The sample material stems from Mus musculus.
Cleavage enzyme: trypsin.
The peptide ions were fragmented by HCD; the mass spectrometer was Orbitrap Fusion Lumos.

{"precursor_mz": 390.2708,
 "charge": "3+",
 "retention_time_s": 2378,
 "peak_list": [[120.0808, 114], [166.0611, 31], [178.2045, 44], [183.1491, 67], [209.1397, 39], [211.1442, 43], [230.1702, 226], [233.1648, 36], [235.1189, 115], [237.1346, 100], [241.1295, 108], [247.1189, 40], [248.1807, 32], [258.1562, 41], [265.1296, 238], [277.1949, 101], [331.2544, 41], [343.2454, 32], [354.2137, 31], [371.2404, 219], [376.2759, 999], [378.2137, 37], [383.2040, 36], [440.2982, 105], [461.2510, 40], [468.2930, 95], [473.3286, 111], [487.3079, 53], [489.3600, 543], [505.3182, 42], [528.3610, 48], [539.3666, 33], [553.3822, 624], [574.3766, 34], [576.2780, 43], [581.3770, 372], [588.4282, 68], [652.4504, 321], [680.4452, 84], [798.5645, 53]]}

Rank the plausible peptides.
LTRPLVLK[TMT6plex] [99%]

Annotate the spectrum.
int(PL-CO) = 183.1491, int(PL) = 211.1442, tag ion = 230.1702, int(TR) = 258.1562, a3 = 343.2454, b3-NH3 = 354.2137, b3 = 371.2404, y1 = 376.2759, a4 = 440.2982, b4 = 468.2930, y2 = 489.3600, y7(2+) = 528.3610, a5 = 553.3822, b5 = 581.3770, y3 = 588.4282, a6 = 652.4504, b6 = 680.4452, y5 = 798.5645

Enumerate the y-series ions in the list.
y1, y2, y3, y5 and y7.